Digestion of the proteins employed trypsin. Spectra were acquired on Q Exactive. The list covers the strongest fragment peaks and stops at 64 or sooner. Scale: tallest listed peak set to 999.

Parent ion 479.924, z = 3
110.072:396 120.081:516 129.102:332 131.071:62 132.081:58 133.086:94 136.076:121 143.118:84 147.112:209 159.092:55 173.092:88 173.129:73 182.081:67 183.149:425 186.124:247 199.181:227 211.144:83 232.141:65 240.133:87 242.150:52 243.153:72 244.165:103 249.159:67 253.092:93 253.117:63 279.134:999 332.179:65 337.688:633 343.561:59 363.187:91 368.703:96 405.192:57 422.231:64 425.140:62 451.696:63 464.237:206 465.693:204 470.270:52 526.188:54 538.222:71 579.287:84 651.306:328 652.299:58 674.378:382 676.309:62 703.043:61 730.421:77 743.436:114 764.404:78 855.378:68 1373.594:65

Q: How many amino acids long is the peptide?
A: Residues: 13.

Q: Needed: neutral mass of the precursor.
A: With 1.00728 as the proton mass, (m/z − 1.00728) × 3 = 1436.750 Da.

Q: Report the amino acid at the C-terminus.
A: K (lysine).

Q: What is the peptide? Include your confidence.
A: ILHDDGIPITSEK
Certainty: secure, 99%

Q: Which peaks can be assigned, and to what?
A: y6^2+ = 337.688, Imm-H = 110.072, y6 = 674.378, y1-18 = 129.102, b6 = 651.306, a2 = 199.181, y1 = 147.112, y4 = 464.237, y3 = 363.187, y3-18^2+ = 173.092, b4^2+ = 240.133, b7 = 764.404, internal-HDDG = 425.140

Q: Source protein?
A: Os08g0116500 protein (Os08g0116500, Q69UI8), residues 14 to 26.